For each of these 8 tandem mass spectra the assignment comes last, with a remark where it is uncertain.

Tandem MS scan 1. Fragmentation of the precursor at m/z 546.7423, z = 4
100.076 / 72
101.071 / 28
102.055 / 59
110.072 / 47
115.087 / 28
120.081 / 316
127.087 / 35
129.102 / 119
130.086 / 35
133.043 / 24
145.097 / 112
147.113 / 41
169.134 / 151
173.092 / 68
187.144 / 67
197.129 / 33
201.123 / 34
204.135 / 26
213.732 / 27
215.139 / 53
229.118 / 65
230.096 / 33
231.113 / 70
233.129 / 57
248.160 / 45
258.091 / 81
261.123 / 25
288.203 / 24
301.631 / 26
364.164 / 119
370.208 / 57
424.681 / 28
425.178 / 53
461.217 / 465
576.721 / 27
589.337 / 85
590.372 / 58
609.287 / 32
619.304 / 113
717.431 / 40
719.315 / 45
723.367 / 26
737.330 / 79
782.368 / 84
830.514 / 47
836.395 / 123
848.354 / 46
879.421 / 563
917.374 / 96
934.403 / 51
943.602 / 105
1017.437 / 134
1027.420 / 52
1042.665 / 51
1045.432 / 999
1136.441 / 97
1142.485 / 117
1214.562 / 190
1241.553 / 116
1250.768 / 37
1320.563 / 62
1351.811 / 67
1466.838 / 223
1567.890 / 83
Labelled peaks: imm. Q (101.071); imm. E (102.055); imm. H (110.072); imm. F (120.081); y1-H2O (129.102); y1-NH3 (130.086); imm. C(cam) (133.043); y1 (147.113); a2 (201.123); y2 (204.135); b2 (229.118); y4++ (231.113); y3 (364.164); b7++ (424.681); y4 (461.217); y6 (737.330); y7 (836.395); b7 (848.354); y17-NH3++ (1027.420); b9 (1136.441)
Hits: {"LDEDHHTC[+57.0215]QP[+15.9949]VVEFPC[+57.0215]GK": "70%", "anything else": "30%"}

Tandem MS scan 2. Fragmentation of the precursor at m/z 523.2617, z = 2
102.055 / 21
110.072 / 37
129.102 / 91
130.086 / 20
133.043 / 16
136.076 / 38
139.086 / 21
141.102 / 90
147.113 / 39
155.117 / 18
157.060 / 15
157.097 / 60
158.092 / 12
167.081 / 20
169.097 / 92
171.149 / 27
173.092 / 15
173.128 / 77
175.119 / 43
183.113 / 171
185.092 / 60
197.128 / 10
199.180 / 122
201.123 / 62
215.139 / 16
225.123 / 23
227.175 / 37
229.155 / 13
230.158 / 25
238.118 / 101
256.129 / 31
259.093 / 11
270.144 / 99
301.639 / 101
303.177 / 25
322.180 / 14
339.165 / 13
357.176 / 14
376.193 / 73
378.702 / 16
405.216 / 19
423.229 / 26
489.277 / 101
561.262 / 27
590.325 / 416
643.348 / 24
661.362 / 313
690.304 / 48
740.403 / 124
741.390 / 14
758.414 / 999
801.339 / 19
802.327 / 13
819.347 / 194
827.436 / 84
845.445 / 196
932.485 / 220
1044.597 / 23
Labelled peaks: imm. E (102.055); y1-NH3 (158.092); y1 (175.119); a2 (199.180); b2 (227.175); y2 (303.177); y4 (561.262); y5 (690.304); y6-H2O (801.339); y6-NH3 (802.327); y6 (819.347)
Hits: {"LLEEEEQR": "80%", "anything else": "20%"}

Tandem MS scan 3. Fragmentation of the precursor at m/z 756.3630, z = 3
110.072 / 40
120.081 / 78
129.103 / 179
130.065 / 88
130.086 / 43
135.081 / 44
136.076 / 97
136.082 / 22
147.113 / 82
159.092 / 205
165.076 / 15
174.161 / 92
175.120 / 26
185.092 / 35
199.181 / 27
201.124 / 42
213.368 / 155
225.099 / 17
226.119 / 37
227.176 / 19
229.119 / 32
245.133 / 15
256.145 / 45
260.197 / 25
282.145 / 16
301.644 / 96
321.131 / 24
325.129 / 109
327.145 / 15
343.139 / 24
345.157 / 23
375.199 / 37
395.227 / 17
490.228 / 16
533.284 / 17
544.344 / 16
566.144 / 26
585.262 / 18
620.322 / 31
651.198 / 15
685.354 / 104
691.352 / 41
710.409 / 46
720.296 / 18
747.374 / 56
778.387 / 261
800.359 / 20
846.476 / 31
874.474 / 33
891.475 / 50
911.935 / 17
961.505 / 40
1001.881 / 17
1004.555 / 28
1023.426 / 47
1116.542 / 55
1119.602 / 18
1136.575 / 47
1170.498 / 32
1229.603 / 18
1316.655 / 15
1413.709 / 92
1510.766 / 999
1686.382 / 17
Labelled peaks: imm. W (159.092); y1 (175.120); b3-H2O (327.145); b3 (345.157); y4 (533.284); y5 (620.322); y6 (691.352); y7 (778.387); y8 (891.475); y15++ (911.935); y9 (1004.555)
Hits: {"WGTVC[+57.0215]DDKWNLISASVVC[+57.0215]R isolated at M+1": "99%"}
Molecular formula: C98H152N28O30S2
Intensity explained: 18%
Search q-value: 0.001

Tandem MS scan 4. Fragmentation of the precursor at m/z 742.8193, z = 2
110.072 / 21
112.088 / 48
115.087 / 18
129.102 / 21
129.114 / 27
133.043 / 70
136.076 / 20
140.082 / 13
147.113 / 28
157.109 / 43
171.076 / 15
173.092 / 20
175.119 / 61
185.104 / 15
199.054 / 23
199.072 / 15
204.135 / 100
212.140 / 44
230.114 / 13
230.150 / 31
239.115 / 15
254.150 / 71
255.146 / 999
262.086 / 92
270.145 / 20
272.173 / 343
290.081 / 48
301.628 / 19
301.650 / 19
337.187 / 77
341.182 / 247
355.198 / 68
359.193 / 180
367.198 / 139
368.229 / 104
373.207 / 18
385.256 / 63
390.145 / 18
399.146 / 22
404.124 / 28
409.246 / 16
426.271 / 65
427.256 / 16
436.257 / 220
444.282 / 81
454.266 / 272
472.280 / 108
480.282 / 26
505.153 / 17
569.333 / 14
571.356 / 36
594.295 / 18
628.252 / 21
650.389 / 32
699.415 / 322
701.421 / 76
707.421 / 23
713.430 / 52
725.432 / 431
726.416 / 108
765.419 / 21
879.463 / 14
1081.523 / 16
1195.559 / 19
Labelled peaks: y1-H2O (129.102); a1 (133.043); imm. Y (136.076); y1 (147.113); y2 (204.135); a2 (262.086); b2 (290.081); y3 (367.198); b3 (404.124); y4 (480.282); y6 (650.389); y7 (765.419); y8 (879.463); y10 (1081.523); y11 (1195.559)
Hits: {"C[+57.0215]ENSDNN[+0.9840]GLIYGK": "90%"}
Molecular formula: C60H93N17O25S
Intensity explained: 13%
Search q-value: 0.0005

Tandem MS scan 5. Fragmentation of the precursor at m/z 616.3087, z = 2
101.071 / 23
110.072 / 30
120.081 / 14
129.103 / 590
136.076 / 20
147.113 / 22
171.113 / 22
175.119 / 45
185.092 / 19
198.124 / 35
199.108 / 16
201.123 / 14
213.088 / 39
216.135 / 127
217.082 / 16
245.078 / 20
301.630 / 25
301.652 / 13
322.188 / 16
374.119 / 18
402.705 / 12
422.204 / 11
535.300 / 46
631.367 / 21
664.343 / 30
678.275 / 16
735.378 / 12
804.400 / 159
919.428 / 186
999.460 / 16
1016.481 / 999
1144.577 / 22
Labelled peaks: imm. F (120.081); y1 (175.119); PD-CO internal (185.092); b2-H2O (198.124); b2-NH3 (199.108); PD internal (213.088); b2 (216.135); y2 (322.188); y7++ (402.705); y4 (535.300); y5 (664.343); y6 (735.378); y7 (804.400); y8 (919.428); y9-NH3 (999.460); y9 (1016.481); y10 (1144.577)
Hits: {"SKPDS[-18.0106]AENVFR": "90%"}
Molecular formula: C53H82N16O18
Intensity explained: 68%
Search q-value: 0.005

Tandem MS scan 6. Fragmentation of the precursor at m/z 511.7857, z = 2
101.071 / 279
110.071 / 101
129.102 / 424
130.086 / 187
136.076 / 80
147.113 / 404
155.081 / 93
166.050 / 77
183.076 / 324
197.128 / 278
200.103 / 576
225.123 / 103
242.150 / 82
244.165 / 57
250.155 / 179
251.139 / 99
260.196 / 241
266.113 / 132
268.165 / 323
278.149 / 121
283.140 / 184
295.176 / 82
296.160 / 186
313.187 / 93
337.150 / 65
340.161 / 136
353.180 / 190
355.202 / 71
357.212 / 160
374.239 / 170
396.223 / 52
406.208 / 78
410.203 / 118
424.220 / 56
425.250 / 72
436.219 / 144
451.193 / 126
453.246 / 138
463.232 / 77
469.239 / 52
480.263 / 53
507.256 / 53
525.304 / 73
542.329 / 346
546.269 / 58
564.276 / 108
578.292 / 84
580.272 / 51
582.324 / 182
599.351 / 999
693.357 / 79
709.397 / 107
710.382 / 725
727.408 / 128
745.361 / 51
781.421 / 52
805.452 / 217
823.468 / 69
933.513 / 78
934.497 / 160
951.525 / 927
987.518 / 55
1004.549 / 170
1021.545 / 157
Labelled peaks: imm. Q (101.071); y1-H2O (129.102); y1-NH3 (130.086); y1 (147.113); GP internal (155.081); b2-NH3 (183.076); IQ[-17.0265]-CO internal (197.128); b2 (200.103); IQ[-17.0265] internal (225.123); QI internal (242.150); y2 (260.196); Q[-17.0265]GP internal (266.113); PAN internal (283.140); b3-H2O (295.176); b3-NH3 (296.160); b3 (313.187); Q[-17.0265]GPA internal (337.150); GPAN internal (340.161); QIQ[-17.0265] internal (353.180); y3-NH3 (357.212); y3 (374.239); a4 (396.223); b4-H2O (406.208); QIQ[-17.0265]G internal (410.203); b4 (424.220); b5-H2O (463.232); y5-NH3 (525.304); y5 (542.329); b6 (578.292); y6-NH3 (582.324); y6 (599.351); y7-NH3 (693.357); y7 (710.382); b8-H2O (745.361); y8 (823.468); y9-NH3 (934.497); y9 (951.525)
Hits: {"AQIQ[-17.0265]GPANIK": "65%", "anything else": "35%"}

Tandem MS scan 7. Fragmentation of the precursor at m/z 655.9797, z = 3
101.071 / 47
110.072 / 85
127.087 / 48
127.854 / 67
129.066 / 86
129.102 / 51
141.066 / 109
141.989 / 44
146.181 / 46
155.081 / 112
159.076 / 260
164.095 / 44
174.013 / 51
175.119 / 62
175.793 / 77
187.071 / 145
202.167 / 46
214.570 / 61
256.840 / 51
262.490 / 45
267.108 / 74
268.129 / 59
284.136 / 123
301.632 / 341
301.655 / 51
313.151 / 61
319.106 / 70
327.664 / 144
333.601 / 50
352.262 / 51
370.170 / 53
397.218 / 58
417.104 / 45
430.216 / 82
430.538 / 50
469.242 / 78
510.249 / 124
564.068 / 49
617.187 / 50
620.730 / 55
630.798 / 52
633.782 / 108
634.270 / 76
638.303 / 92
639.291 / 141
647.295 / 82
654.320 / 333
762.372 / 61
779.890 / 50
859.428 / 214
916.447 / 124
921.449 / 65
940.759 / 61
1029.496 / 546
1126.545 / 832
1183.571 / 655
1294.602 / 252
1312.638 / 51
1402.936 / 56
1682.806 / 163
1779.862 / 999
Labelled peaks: imm. Q (101.071); PG-CO internal (127.087); AG internal (129.066); PG internal (155.081); a2 (159.076); y1 (175.119); b2 (187.071); GPP[+15.9949] internal (268.129); PGSA internal (313.151); PGSAG internal (370.170); y8++ (430.216); PGSAGV internal (469.242); y7 (762.372); y8 (859.428); y9 (916.447); y10 (1029.496); y11 (1126.545); y12 (1183.571); y13-NH3 (1294.602); y18 (1682.806); y19 (1779.862)
Hits: {"GEPGSAGVQGPP[+15.9949]GPSGEEGKR": "40%", "anything else": "60%"}

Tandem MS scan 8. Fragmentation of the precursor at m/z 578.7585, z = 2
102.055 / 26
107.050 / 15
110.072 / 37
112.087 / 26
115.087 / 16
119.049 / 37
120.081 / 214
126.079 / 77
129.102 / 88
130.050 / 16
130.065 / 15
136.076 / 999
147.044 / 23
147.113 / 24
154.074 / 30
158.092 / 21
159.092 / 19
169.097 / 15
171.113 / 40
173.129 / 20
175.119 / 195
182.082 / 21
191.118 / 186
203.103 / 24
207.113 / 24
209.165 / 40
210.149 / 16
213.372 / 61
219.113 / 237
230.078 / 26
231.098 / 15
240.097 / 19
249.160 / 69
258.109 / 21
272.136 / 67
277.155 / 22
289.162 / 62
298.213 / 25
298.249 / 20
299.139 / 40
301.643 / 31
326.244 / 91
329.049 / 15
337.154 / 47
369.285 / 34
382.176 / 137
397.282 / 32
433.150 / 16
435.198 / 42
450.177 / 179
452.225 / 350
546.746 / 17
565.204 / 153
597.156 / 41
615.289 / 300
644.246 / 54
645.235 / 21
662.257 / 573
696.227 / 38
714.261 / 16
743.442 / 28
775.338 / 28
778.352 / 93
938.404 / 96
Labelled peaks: imm. R-NH3 (112.087); imm. F (120.081); imm. Y (136.076); y1-NH3 (158.092); y1 (175.119); a2 (191.118); b2 (219.113); YL-CO internal (249.160); y2-H2O (272.136); YL internal (277.155); b3 (382.176); y3-NH3 (433.150); y3 (450.177); y4 (565.204); y5-H2O (644.246); y5-NH3 (645.235); y5 (662.257); y6 (775.338); y7 (938.404)
Hits: {"AFYLPN[+0.9840]C[+57.0215]DR": "99%"}
Molecular formula: C51H73N13O16S
Intensity explained: 61%
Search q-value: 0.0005

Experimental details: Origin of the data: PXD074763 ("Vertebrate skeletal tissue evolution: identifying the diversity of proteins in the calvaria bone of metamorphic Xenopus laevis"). The sample was sourced from Xenopus laevis. The study characterises the protein composition of calvaria (frontoparietal) bone from metamorphic Xenopus laevis tadpoles, to compare variation between sister proteins produced by gene duplication. Bone matrix proteins were extracted sequentially with guanidine (E1) and then EDTA (E2) and analysed by shotgun proteomics. Digestion was done with trypsin. Mass spectrometer used: Q Exactive HF-X. The peak lists were processed by MaxQuant, which moves fragments of known charge to their 1+ m/z.